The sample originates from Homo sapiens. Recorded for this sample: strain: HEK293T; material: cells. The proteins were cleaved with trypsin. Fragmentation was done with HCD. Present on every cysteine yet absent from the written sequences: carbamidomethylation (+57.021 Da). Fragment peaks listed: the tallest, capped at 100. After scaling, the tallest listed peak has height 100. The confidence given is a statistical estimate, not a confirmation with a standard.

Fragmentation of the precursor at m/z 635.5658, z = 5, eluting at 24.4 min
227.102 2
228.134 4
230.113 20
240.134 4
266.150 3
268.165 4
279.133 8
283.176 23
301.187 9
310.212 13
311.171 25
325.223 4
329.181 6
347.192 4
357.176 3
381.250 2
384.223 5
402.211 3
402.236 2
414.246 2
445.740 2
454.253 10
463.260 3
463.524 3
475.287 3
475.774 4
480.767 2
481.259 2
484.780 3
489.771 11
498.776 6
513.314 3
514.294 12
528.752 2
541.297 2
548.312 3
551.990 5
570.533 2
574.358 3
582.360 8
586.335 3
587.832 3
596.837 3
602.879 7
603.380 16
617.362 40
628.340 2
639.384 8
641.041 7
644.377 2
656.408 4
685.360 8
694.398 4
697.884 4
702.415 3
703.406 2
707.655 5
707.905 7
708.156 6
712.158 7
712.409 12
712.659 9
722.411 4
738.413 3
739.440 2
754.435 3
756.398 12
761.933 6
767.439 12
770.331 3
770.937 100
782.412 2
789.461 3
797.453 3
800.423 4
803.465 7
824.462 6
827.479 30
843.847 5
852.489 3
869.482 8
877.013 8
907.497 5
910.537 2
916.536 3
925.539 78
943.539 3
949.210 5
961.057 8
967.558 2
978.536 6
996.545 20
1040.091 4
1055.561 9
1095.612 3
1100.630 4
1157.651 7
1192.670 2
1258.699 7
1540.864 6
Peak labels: 770.937: y15(2+), 925.539: y18(2+), 617.362: y18(3+), 827.479: y16(2+), 311.171: b4-H2O, 283.176: PGK internal, 230.113: b3, 310.212: PVL internal, 514.294: y15(3+), 301.187: a4, 961.057: y19(2+), 582.360: PVKGSL internal, 877.013: y17(2+), 803.465: y7, 1258.699: y12, 641.041: y19(3+), 1157.651: y11, 761.933: y15-H2O(2+), 1540.864: y15, 329.181: b4, 949.210: y29(3+), 551.990: y16(3+), 384.223: PGKT internal, 228.134: QV internal, 1040.091: y21(2+), 722.411: y14(2+), 347.192: y3, 1100.630: y10, 325.223: PVK internal, 268.165: APV internal, 797.453: b9, 574.358: y5, 475.287: y4, 357.176: TGPT internal, 702.415: y6, 916.536: y18-H2O(2+), 548.312: b12(2+), 1095.612: b12, 381.250: APVL internal, 967.558: b11, 402.236: y7(2+), 910.537: b10
Peptide: AASVPVKGSLGQGTAPVLPGKTGPTVTQVKAEK
Match confidence: almost certain, 99%
Alternative assignments: -
PTMs: none | Precursor error: +3.4 ppm | Matched intensity: 62% | Cleavages seen: 20 of 32 | Protein match: Treacle protein (TCOF1, Q13428) | Neutral mass: 3172.793 Da